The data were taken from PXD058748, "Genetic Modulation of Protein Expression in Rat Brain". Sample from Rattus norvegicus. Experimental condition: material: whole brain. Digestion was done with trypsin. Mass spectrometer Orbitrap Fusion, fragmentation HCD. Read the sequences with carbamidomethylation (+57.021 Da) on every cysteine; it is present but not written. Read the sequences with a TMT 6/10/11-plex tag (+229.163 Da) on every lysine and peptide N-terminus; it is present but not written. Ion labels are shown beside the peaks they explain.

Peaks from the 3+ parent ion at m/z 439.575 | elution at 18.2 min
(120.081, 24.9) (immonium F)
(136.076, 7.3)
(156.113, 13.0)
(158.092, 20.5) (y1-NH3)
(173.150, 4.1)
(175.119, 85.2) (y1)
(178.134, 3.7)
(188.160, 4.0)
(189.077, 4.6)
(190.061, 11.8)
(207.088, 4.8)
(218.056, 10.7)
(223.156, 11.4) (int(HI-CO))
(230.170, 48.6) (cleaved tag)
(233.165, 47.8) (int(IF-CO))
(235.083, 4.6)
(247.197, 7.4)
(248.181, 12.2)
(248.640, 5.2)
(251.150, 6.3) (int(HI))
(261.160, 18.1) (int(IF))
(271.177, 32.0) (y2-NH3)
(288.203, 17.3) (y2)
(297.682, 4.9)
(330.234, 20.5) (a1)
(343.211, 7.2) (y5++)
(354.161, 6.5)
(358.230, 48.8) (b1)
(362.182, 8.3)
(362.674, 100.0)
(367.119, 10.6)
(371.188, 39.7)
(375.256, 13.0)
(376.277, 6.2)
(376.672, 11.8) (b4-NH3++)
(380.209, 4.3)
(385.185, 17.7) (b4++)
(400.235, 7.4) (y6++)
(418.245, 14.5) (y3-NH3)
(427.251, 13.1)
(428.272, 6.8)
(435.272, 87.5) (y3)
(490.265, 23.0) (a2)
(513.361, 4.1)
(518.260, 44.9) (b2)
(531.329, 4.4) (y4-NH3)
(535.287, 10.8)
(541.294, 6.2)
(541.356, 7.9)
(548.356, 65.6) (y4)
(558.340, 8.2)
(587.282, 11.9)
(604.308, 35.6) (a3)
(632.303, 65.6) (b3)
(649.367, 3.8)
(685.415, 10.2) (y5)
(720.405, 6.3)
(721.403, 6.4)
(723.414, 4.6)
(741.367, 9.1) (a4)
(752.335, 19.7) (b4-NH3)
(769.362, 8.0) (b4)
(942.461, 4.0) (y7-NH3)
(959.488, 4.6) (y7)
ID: QCNHIFLR
Confidence: high
Elemental formula: C55[13C]4H94N17[15N]O14S
Theoretical neutral mass: 1315.7022 Da
Cleavages seen: 7 of 7
Protein's organism: Rattus norvegicus
Stretches of unproven order: none